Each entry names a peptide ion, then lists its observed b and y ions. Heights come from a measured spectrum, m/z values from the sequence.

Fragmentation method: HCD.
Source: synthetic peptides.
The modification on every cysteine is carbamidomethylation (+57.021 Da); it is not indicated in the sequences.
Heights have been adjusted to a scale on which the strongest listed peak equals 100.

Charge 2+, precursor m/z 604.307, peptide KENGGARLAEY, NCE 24
1079.51  100 <y10>
950.47  77 <y9>
897.49  12 <b9>
836.43  20 <y8>
513.77  84 <b10++>
449.25  21 <b9++>
372.19  6 <b3>
311.12  7 <y2>
258.14  9 <b2>
182.08  11 <y1>

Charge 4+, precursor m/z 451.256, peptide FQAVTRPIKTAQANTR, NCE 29
763.94  2 <y14++>
763.93  2 <b14++>
761.39  8 <y7>
728.42  8 <y13++>
678.89  9 <y12++>
660.34  14 <y6>
589.31  13 <y5>
552.32  14 <y15+++>
550.31  4 <y10++>
509.63  100 <y14+++>
485.95  11 <y13+++>
461.25  15 <y4>
452.93  4 <y12+++>
445.25  3 <y8++>
390.21  4 <y3>
381.20  2 <y7++>
347.17  2 <b3>
276.17  2 <y2>
276.13  13 <b2>
175.12  5 <y1>

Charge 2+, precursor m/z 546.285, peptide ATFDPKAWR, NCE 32
1020.53  1 <y8>
919.48  15 <y7>
917.45  1 <b8>
772.41  16 <y6>
731.37  1 <b7>
660.34  1 <b6>
657.38  100 <y5>
560.33  7 <y4>
532.24  1 <b5>
510.77  16 <y8++>
460.24  15 <y7++>
435.19  6 <b4>
432.24  13 <y3>
386.71  5 <y6++>
361.20  4 <y2>
329.20  62 <y5++>
320.16  1 <b3>
280.67  1 <y4++>
175.12  7 <y1>
173.09  22 <b2>